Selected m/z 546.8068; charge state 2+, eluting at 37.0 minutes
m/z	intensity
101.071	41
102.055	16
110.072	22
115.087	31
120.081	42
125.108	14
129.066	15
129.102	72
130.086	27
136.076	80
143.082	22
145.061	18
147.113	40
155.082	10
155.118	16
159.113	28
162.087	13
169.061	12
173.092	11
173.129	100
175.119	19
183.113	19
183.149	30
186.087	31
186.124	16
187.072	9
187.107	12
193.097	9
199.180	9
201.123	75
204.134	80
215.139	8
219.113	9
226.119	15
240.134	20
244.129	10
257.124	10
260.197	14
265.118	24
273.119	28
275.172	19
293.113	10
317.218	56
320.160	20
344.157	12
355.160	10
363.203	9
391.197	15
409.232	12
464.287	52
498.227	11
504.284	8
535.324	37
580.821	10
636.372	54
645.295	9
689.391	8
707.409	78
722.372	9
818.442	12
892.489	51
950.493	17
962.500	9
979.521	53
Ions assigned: 147.113: y1+, 204.134: y2+, 317.218: y3+, 464.287: y4+, 535.324: y5+, 636.372: y6+, 707.409: y7+, 892.489: y9+, 979.521: y10+, 201.123: b2+, 129.102: y1-H2O+, 130.086: y1-NH3+, 186.124: y2-H2O+, 187.107: y2-NH3+, 818.442: y8-NH3+, 409.232: y8-H2O++, 962.500: y10-NH3+, 183.113: b2-H2O+, 240.134: b3-H2O+, 173.129: a2+, 145.061: internal SG, 155.082: internal AT-H2O, 173.092: internal AT, 186.087: internal GQ, 219.113: internal AF, 226.119: internal ATA-H2O, 244.129: internal ATA, 257.124: internal GQA, 273.119: internal SGQ, 320.160: internal TAF, 344.157: internal SGQA, 391.197: internal ATAF, 101.071: Imm-Q, 120.081: Imm-F
Top candidate: LSGQATAFLGK
Confidence: confident
PTMs: none; Molecular formula: C49H81N13O15; Calculated mass: 1091.5975 Da; Matched intensity: 69%; Organism: Drosophila melanogaster; Measured neutral mass: 1091.599 Da; Residues whose order the peaks leave open: G3-Q4

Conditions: The sample was prepared from Drosophila melanogaster. The sample: strain: w1118; material: ovary; genotype: wild type (control); time: 3-5 days old; treatment: Nxf3 immunoprecipitation; extract: anti-Nxf3 immunoprecipitate, on-bead trypsin digest. Proteolytic enzyme: trypsin. These are HCD spectra acquired on Q Exactive HF.